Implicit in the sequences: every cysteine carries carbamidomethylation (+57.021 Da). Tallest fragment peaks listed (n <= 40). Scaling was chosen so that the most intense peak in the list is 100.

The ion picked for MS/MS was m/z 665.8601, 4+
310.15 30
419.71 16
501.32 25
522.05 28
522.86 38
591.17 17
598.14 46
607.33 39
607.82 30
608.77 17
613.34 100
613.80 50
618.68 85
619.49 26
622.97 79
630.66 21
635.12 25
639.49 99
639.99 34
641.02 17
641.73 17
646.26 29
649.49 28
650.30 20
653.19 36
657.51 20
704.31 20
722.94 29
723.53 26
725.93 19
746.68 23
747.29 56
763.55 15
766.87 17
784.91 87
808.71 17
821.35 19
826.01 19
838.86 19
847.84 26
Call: TAHIALM(+15.99)DIDPTRLEESHIVVRK (confidence 90%)
Modified residues: oxidation on M7
Calculated mass: 2659.4116 Da
Mass error: -0.1 ppm
Explained intensity: 19%
Backbone bonds with an ion: 4 of 22
Measured neutral mass: 2659.411 Da
Identified fragments:
| m/z | ion |
|---|---|
| 310.15 | b(3) |
| 419.71 | y(7)++ |
| 501.32 | y(4) |
| 598.14 | b(11)++ or y(15)+++ |
| 607.33 | b(6) |
| 639.49 | b(12)-H2O++ |

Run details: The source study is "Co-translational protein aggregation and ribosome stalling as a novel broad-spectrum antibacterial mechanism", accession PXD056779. Organism: Escherichia coli. Sample details: material: cells. Proteins were digested with trypsin. Instrument of acquisition: LTQ Orbitrap Elite. Expect fragment mass errors of up to 0.5 m/z.